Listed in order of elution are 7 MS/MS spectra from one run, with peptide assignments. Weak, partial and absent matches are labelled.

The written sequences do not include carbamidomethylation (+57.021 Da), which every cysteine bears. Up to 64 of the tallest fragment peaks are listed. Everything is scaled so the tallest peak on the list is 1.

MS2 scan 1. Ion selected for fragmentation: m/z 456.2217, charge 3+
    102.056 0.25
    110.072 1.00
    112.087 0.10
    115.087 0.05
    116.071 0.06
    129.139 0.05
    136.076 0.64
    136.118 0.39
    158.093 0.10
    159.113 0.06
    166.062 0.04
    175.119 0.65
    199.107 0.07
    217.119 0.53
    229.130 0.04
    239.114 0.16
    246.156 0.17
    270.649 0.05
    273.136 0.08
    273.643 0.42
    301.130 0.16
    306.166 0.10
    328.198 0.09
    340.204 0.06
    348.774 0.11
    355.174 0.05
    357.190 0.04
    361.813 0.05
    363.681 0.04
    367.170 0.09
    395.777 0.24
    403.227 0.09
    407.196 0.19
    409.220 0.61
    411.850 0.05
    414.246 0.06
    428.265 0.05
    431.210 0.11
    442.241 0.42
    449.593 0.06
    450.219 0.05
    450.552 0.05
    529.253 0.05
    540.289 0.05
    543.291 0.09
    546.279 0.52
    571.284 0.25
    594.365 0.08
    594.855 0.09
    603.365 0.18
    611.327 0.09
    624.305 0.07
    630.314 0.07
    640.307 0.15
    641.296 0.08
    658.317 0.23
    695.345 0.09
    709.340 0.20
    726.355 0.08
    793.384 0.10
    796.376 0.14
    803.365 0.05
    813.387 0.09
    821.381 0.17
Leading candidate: K[Dimethyl]GNNESYHYAR (favoured); alternatively [Dimethyl]-KGNNESYHYAR (outside chance)
Same sequence; the site is what is uncertain.
Assignments (first sequence): 102.056 = immonium E | 110.072 = immonium H | 112.087 = immonium R-NH3 | 129.139 = a1 | 136.076 = immonium Y | 158.093 = y1-NH3 | 175.119 = y1 | 229.130 = y2-NH3 | 246.156 = y2 | 273.136 = YH-CO internal | 273.643 = y4++ | 301.130 = YH internal | 328.198 = b3 | 355.174 = y5++ | 409.220 = y3 | 414.246 = a4 | 442.241 = b4 | 450.219 = precursor-H2O+++ | 450.552 = precursor-H2O+++ M+1 | 529.253 = y4-NH3 | 543.291 = a5 | 546.279 = y4 | 571.284 = b5 | 640.307 = b6-H2O | 641.296 = b6-NH3 | 658.317 = b6 | 709.340 = y5 | 793.384 = a7 | 796.376 = y6 | 803.365 = b7-H2O | 821.381 = b7

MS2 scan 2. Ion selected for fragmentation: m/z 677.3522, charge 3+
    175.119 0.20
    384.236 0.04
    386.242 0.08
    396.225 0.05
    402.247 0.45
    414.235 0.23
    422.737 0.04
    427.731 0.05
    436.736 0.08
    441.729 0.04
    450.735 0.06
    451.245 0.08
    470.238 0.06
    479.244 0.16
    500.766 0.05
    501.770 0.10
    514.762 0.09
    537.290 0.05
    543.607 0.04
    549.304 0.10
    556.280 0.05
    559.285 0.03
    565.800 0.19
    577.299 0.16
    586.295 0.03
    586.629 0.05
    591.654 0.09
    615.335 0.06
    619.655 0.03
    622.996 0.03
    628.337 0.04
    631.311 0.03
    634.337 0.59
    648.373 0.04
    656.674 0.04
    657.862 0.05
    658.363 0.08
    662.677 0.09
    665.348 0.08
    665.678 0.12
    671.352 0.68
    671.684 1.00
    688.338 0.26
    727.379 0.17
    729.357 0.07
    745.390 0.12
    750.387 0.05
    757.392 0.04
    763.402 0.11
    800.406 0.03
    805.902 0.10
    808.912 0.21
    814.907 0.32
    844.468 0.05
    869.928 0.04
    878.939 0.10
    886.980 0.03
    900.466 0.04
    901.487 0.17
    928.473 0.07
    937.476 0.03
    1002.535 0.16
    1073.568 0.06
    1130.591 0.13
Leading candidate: EGAK[Dimethyl]YVSHGATGK[Dimethyl]GNDQVR (probable)
Mods: dimethylation on K4 and dimethylation on K13 | Molecular formula: C86H140N28O29 | Calculated mass: 2029.0341 Da | Bonds covered: 16 of 18 | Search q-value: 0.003 | Taxon: Mus musculus
Assignments: 175.119 = y1 | 384.236 = y3-H2O | 386.242 = a4 | 396.225 = b4-H2O | 402.247 = y3 | 414.235 = b4 | 422.737 = y7++ | 441.729 = b8-H2O++ | 450.735 = b8++ | 451.245 = y8++ | 470.238 = b9-H2O++ | 479.244 = b9++ | 501.770 = y9++ | 514.762 = b10++ | 537.290 = y10++ | 549.304 = a5 | 556.280 = b11-H2O++ | 559.285 = b5-H2O | 565.800 = y11++ | 577.299 = b5 | 591.654 = y16+++ | 615.335 = y17+++ | 631.311 = y5 | 634.337 = y12++ | 658.363 = b6-H2O | 671.352 = precursor-H2O+++ | 671.684 = precursor-NH3+++ | 688.338 = y6 | 727.379 = y14++ | 745.390 = b7-H2O | 757.392 = b15++ | 763.402 = b7 | 800.406 = y15-NH3++ | 805.902 = b16-H2O++ | 808.912 = y15++ | 814.907 = b16++ | 844.468 = y7 | 869.928 = b17-H2O++ | 878.939 = b17++ | 886.980 = y16++ | 900.466 = b8 | 901.487 = y8 | 928.473 = b18++ | 1002.535 = y9 | 1073.568 = y10 | 1130.591 = y11

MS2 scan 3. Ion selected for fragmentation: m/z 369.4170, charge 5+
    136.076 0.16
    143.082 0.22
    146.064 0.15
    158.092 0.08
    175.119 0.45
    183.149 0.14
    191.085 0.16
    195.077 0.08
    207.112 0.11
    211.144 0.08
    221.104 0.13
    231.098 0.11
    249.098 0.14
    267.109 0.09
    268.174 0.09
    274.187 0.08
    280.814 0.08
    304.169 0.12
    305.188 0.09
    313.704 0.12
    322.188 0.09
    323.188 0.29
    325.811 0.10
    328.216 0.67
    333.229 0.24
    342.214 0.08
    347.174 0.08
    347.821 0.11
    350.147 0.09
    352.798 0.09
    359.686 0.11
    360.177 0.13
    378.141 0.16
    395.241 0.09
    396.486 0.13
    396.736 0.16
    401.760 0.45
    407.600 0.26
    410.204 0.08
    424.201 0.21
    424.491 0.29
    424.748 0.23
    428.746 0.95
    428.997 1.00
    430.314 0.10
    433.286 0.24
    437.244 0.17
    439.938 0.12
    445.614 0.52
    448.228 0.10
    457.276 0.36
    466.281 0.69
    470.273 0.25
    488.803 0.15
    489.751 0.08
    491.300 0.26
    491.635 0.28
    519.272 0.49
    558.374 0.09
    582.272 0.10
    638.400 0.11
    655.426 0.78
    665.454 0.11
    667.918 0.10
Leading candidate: IEEHNAK[Dimethyl]QPLPQK[Dimethyl]VR (probable)
Mods: dimethylation on K7 and dimethylation on K13 | Molecular formula: C82H139N25O23 | Calculated mass: 1842.0476 Da | Bonds covered: 9 of 14 | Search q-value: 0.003 | Taxon: Mus musculus
Assignments: 158.092 = y1-NH3 | 175.119 = y1 | 274.187 = y2 | 328.216 = y5++ | 342.214 = NAK[Dimethyl] internal | 407.600 = y10+++ | 430.314 = y3 | 433.286 = y7++ | 445.614 = y11+++ | 470.273 = NAK[Dimethyl]Q internal | 488.803 = y8-NH3++ | 489.751 = b8++ | 491.300 = y12+++ | 491.635 = y12+++ M+1 | 558.374 = y4 | 638.400 = y5-NH3 | 655.426 = y5 | 667.918 = y11++

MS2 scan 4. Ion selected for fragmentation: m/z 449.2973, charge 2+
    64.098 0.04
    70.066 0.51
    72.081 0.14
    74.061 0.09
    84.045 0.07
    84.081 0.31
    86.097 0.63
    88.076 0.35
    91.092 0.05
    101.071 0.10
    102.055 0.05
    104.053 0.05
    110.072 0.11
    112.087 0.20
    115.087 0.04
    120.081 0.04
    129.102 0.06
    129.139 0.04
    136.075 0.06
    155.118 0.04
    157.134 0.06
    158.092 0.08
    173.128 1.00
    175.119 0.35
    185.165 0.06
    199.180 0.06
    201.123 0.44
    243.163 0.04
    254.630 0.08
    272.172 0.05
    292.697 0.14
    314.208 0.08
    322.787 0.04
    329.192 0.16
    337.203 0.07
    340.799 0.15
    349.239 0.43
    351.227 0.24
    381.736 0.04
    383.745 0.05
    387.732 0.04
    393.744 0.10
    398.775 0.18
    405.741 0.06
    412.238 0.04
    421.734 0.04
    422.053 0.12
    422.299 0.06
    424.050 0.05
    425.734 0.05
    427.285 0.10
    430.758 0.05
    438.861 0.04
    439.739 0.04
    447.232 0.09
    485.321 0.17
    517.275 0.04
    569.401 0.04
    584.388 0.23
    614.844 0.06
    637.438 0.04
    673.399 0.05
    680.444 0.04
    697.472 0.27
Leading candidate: TVIVK[Dimethyl]GPR (probable)
Mods: dimethylation on K5 | Molecular formula: C41H76N12O10 | Calculated mass: 896.5807 Da | Bonds covered: 7 of 7 | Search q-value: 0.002
Assignments: 70.066 = immonium P | 72.081 = immonium V | 74.061 = a1 | 86.097 = immonium L/I | 112.087 = immonium R-NH3 | 158.092 = y1-NH3 | 173.128 = a2 | 175.119 = y1 | 201.123 = b2 | 243.163 = y4++ | 272.172 = y2 | 292.697 = y5++ | 314.208 = b3 | 329.192 = y3 | 349.239 = y6++ | 398.775 = y7++ | 485.321 = y4 | 569.401 = b5 | 584.388 = y5 | 680.444 = y6-NH3 | 697.472 = y6

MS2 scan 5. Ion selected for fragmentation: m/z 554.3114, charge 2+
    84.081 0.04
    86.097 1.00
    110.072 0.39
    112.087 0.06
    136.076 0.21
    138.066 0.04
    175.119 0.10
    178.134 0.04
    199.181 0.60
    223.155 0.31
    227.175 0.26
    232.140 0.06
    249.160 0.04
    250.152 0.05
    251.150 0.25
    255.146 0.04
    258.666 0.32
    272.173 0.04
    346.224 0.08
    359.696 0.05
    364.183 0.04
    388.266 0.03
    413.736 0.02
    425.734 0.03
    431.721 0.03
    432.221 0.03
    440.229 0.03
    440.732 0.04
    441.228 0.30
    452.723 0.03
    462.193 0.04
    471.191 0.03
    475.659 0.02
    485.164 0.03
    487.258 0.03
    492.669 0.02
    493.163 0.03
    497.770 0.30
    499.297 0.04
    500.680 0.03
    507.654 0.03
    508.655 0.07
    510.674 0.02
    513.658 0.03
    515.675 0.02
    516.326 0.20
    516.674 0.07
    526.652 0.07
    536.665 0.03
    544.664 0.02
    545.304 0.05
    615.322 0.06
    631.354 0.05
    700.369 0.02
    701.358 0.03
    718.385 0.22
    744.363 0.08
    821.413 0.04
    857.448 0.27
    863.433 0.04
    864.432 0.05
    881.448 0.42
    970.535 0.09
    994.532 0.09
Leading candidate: ILYSDQK[Dimethyl]GR (probable)
Mods: dimethylation on K7 | Molecular formula: C49H82N14O15 | Calculated mass: 1106.6084 Da | Bonds covered: 8 of 8 | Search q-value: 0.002 | Taxon: Mus musculus
Assignments: 86.097 = immonium L/I | 112.087 = immonium R-NH3 | 136.076 = immonium Y | 175.119 = y1 | 199.181 = a2 | 227.175 = b2 | 232.140 = y2 | 250.152 = y4-NH3++ | 258.666 = y4++ | 359.696 = y6++ | 388.266 = y3 | 432.221 = y7-H2O++ | 441.228 = y7++ | 497.770 = y8++ | 499.297 = y4-NH3 | 516.326 = y4 | 545.304 = precursor-H2O++ | 631.354 = y5 | 700.369 = y6-H2O | 701.358 = y6-NH3 | 718.385 = y6 | 863.433 = y7-H2O | 881.448 = y7 | 994.532 = y8

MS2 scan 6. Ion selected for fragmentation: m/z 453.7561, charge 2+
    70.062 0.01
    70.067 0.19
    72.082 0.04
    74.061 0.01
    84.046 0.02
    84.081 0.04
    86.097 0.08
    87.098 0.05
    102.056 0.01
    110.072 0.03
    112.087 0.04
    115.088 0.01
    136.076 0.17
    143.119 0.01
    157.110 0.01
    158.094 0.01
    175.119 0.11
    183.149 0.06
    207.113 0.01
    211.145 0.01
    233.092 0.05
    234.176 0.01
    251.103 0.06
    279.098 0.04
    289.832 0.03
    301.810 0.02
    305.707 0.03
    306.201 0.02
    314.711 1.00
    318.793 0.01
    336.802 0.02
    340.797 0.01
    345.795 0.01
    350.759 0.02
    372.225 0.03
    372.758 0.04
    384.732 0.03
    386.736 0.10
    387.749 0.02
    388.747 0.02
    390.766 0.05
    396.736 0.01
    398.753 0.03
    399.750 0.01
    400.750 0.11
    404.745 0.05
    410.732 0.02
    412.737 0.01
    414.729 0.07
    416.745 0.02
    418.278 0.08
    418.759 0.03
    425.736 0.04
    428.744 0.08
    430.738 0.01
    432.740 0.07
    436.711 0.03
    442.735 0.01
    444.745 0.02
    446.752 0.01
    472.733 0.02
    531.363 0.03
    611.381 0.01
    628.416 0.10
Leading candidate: YDPISK[Dimethyl]R (probable)
Mods: dimethylation on K6 | Molecular formula: C41H67N11O12 | Calculated mass: 905.4971 Da | Bonds covered: 5 of 6 | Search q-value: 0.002
Assignments: 70.067 = immonium P | 86.097 = immonium L/I | 112.087 = immonium R-NH3 | 136.076 = immonium Y | 157.110 = y1-H2O | 158.094 = y1-NH3 | 175.119 = y1 | 183.149 = PI-CO internal | 211.145 = PI internal | 251.103 = a2 | 279.098 = b2 | 305.707 = y5-H2O++ | 306.201 = y5-NH3++ | 314.711 = y5++ | 372.225 = y6++ | 418.278 = y3 | 531.363 = y4 | 628.416 = y5

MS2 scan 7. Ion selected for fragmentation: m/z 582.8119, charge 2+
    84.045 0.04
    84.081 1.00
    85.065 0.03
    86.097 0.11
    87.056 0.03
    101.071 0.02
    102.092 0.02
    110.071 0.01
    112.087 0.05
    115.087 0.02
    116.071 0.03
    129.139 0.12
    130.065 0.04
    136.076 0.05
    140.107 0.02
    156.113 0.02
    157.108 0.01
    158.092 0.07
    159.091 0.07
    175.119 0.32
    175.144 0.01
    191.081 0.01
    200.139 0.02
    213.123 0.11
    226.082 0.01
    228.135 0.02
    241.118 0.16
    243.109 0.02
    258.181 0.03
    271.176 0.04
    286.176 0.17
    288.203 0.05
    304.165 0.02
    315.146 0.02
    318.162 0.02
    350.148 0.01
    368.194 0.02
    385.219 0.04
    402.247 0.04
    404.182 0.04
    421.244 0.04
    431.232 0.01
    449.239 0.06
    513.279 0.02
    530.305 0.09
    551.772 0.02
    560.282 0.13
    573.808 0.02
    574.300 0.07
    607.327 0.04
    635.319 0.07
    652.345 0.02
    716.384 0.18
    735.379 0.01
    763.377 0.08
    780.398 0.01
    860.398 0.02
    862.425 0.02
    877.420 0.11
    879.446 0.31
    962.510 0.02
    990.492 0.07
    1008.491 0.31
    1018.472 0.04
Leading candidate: [Dimethyl]-KEYWQNLR (favoured); alternatively K[Dimethyl]EYWQNLR (outside chance)
Same sequence; the site is what is uncertain.
Taxon: Mus musculus
Assignments (first sequence): 84.045 = immonium E-H2O | 84.081 = immonium K-NH3 | 86.097 = immonium L/I | 87.056 = immonium N | 101.071 = immonium Q | 112.087 = immonium R-NH3 | 129.139 = a1 | 136.076 = immonium Y | 157.108 = y1-H2O | 158.092 = y1-NH3 | 159.091 = immonium W | 175.119 = y1 | 200.139 = NL-CO internal | 228.135 = NL internal | 243.109 = QN internal | 258.181 = a2 | 271.176 = y2-NH3 | 286.176 = b2 | 288.203 = y2 | 315.146 = WQ internal | 318.162 = b4++ | 350.148 = YW internal | 385.219 = y3-NH3 | 402.247 = y3 | 421.244 = a3 | 431.232 = b3-H2O | 449.239 = b3 | 513.279 = y4-NH3 | 530.305 = y4 | 573.808 = precursor-H2O++ | 574.300 = precursor-NH3++ | 607.327 = a4 | 635.319 = b4 | 716.384 = y5 | 735.379 = a5 | 763.377 = b5 | 860.398 = b6-NH3 | 862.425 = y6-NH3 | 877.420 = b6 | 879.446 = y6 | 1008.491 = y7

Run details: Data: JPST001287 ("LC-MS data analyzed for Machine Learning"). Source organism: Mus musculus. Conditions of this sample: strain: C57BL/6; material: liver; health: healthy adult male; extract: tryptic and Lys-C peptides; mix: light and heavy dimethyl-labelled liver digest 1:1. Enzyme: trypsin. The instrument used was Q Exactive.